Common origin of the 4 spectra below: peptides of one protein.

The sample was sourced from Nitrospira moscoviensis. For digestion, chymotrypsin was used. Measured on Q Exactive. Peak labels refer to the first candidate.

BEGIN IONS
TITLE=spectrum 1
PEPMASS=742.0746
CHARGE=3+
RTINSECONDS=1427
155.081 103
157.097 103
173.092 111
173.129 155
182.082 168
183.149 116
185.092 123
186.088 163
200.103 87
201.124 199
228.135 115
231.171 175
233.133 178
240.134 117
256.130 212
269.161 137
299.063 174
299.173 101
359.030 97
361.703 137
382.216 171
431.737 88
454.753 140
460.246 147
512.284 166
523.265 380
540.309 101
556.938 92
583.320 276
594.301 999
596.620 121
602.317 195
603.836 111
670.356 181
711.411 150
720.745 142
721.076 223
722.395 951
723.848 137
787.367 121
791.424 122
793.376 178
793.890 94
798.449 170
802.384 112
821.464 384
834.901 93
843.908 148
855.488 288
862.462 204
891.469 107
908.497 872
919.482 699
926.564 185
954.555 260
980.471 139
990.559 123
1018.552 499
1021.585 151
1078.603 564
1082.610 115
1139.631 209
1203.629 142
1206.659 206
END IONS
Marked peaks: y1+ = 182.082; y4+ = 523.265; y5+ = 594.301; y6+ = 722.395; y6++ = 361.703; y7+ = 821.464; y8+ = 908.497; y8++ = 454.753; y9+ = 1021.585; y10+ = 1078.603; y11+ = 1206.659; y11++ = 603.836; b6+ = 791.424; b7+ = 862.462; b7++ = 431.737; b8+ = 919.482; b8++ = 460.246; b9+ = 1018.552; b11+ = 1203.629; b11++ = 602.317; y8-NH3+ = 891.469; b8-CH4SO+ = 855.488; b9-CH4SO+ = 954.555; b10-CH4SO+ = 1082.610; b11-CH4SO+ = 1139.631; a2+ = 233.133; a9+ = 990.559; precursor-CH4SO+++ = 720.745; int GV = 157.097; int LS-CO = 173.129; int QG = 186.088; int LS = 201.124; int VQ = 228.135; int QGL = 299.173; precursor-CH4SO+++ 13C = 721.076
Suggested sequence: M(ox)LIRNFAGVQGLSVKAGRQY
Certainty: 0.99

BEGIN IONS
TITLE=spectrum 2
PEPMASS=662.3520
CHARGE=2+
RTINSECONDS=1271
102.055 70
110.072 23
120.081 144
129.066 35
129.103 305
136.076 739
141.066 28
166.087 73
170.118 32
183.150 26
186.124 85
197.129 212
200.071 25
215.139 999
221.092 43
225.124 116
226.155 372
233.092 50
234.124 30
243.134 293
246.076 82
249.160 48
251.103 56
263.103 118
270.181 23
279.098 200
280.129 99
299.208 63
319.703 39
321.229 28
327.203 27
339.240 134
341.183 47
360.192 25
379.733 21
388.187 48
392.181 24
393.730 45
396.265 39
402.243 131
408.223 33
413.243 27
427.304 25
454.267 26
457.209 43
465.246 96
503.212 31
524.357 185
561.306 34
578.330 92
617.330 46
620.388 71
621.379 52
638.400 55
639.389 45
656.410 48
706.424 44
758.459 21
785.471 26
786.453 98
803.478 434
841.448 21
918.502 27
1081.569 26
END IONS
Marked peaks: y1+ = 166.087; y2+ = 280.129; y3+ = 408.223; y4+ = 465.246; y5+ = 578.330; y6+ = 706.424; y7+ = 803.478; y7++ = 402.243; y8+ = 918.502; y9+ = 1081.569; b2+ = 243.134; y2-NH3+ = 263.103; y5-NH3+ = 561.306; y7-NH3+ = 786.453; y7-NH3++ = 393.730; b2-H2O+ = 225.124; b3-H2O+ = 388.187; b4-H2O+ = 503.212; b7-H2O+ = 841.448; a1+ = 102.055; a2+ = 215.139; int GK = 186.124; int PK = 226.155; int YD-CO = 251.103; int YD = 279.098; int KIG = 299.208; int PKI = 339.240; int DPK = 341.183; int LYD = 392.181; int KIGK = 427.304; int DPKI = 454.267; int PKIGK = 524.357; int PKIGKN = 638.400; immonium F = 120.081; immonium Y = 136.076
Suggested sequence: ELYDPKIGKNF
Certainty: 0.99

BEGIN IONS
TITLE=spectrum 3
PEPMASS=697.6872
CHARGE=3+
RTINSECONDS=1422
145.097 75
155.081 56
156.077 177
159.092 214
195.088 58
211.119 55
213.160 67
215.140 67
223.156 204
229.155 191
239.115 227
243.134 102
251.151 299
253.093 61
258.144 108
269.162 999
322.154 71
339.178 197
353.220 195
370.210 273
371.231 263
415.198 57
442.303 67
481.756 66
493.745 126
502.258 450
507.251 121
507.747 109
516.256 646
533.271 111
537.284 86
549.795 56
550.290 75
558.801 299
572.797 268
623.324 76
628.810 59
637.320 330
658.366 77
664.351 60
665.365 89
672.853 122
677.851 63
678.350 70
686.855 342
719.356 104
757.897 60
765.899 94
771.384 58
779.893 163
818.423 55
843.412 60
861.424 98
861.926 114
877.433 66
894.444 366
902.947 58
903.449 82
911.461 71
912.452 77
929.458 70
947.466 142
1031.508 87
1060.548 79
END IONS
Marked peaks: y2+ = 269.162; y3+ = 370.210; y4+ = 533.271; y5+ = 719.356; y6+ = 818.423; y7+ = 947.466; y8+ = 1060.548; b3+ = 339.178; b5+ = 537.284; b8+ = 894.444; b9+ = 1031.508; b9++ = 516.256; b10++ = 572.797; b11++ = 637.320; b12++ = 686.855; b13++ = 779.893; b14++ = 861.424; y2-H2O+ = 251.151; y7-H2O+ = 929.458; b3-NH3+ = 322.154; b9-H2O++ = 507.251; b9-NH3++ = 507.747; b11-NH3++ = 628.810; b12-H2O++ = 677.851; b13-NH3++ = 771.384; b15-H2O++ = 902.947; a2+ = 155.081; int TH-CO = 211.119; int IE-CO = 215.140; int TH = 239.115; int IE = 243.134; int DH = 253.093; int EVW = 415.198; immonium W = 159.092; b12-H2O++ 13C = 678.350; b14++ 13C = 861.926; b15-H2O++ 13C = 903.449
Suggested sequence: (pyro)-QARPTKNDHIEVWYTHL
Certainty: 0.99

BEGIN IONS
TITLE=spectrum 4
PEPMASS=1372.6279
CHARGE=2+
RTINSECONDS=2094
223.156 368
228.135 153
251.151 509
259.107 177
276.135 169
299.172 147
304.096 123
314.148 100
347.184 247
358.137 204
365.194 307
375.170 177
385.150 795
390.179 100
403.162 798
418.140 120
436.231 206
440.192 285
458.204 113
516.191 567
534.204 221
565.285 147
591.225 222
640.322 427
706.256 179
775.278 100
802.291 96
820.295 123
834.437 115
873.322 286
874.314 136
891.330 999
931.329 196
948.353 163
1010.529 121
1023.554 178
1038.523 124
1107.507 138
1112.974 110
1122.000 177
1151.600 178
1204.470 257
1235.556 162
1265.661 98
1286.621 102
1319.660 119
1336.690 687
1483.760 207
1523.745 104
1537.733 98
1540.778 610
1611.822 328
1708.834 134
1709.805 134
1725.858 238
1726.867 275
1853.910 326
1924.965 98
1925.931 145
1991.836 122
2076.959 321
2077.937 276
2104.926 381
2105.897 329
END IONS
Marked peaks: y2+ = 276.135; y3+ = 390.179; y5+ = 640.322; y8+ = 1023.554; y9+ = 1151.600; y11+ = 1336.690; y12+ = 1483.760; y13+ = 1540.778; y14+ = 1611.822; y15+ = 1725.858; y17+ = 1853.910; y18+ = 1924.965; b2+ = 259.107; b4+ = 403.162; b5+ = 534.204; b6+ = 591.225; b7+ = 706.256; b8+ = 820.295; b9+ = 891.330; b10+ = 948.353; b13+ = 1204.470; b20+ = 1991.836; b21+ = 2104.926; y11-NH3+ = 1319.660; y13-NH3+ = 1523.745; y15-NH3+ = 1708.834; b4-H2O+ = 385.150; b5-H2O+ = 516.191; b8-H2O+ = 802.291; b9-H2O+ = 873.322; b9-NH3+ = 874.314; b10-NH3+ = 931.329; b22-NH3++ = 1112.974; a4+ = 375.170; int LH-CO = 223.156; int NL = 228.135; int LH = 251.151; int INA = 299.172; int MGD = 304.096; int GQQ = 314.148; int GDNA = 358.137; int NLH = 365.194; int MGDN = 418.140; int HINA = 436.231; y15+ 13C = 1726.867
Suggested sequence: (pyro)-QFGSMGDNAGANAGFGQQRNLHINAW
Certainty: 0.99

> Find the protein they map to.
Alginate export domain-containing protein (NITMOv2_4425, A0A0K2GIM6).

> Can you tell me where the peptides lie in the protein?
ELYDPKIGKNF (62-72), MLIRNFAGVQGLSVKAGRQY (202-221), QFGSMGDNAGANAGFGQQRNLHINAW (366-391), QARPTKNDHIEVWYTHL (470-486).

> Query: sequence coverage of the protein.
74 of 568 residues covered (13%).